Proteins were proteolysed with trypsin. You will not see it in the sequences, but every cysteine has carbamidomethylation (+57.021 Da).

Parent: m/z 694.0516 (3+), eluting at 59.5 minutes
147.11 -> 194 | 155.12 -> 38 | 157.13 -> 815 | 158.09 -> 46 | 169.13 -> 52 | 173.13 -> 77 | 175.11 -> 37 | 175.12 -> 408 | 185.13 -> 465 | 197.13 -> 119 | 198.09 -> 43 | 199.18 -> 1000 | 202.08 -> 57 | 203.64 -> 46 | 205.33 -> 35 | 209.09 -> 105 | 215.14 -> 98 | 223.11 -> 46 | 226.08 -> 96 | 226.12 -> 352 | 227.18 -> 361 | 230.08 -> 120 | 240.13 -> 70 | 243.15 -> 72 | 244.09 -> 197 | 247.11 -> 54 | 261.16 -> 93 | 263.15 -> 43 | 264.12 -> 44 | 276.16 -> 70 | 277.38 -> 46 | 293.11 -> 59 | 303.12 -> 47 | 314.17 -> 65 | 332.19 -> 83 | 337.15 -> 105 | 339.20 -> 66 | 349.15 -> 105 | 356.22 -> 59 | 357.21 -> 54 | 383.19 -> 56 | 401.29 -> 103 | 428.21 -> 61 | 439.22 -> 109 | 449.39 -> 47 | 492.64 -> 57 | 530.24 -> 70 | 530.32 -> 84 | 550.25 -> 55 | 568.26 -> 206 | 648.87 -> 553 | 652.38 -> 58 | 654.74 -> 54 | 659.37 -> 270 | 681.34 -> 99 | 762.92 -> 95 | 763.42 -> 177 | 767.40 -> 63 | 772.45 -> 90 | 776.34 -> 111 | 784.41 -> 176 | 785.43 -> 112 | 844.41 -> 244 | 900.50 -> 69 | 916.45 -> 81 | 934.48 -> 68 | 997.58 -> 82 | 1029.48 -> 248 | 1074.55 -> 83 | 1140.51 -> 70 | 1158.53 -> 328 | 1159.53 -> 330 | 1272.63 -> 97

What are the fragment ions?
a2+: 157.13
y1-NH3+: 158.09
y1+: 175.12
b2+: 185.13
b3+: 314.17
KLD internal: 357.21
y3+: 401.29
b4+: 428.21
y4+: 530.32
y11++: 648.87
b6-NH3+: 652.38
y5+: 659.37
y13++: 762.92
b7-NH3+: 767.40
b7+: 784.41

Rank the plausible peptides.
{"ALENKLDPVIGRDEEIIR": "99%"}
Further peaks fit a co-eluting peptide: LLENAYLEYEK (2+), giving y1+ 147.11, b2+ 227.18, y2+ 276.16, y3+ 439.22, y4+ 568.26, y5+ 681.34, y6+ 844.41, y8+ 1029.48, y9+ 1158.53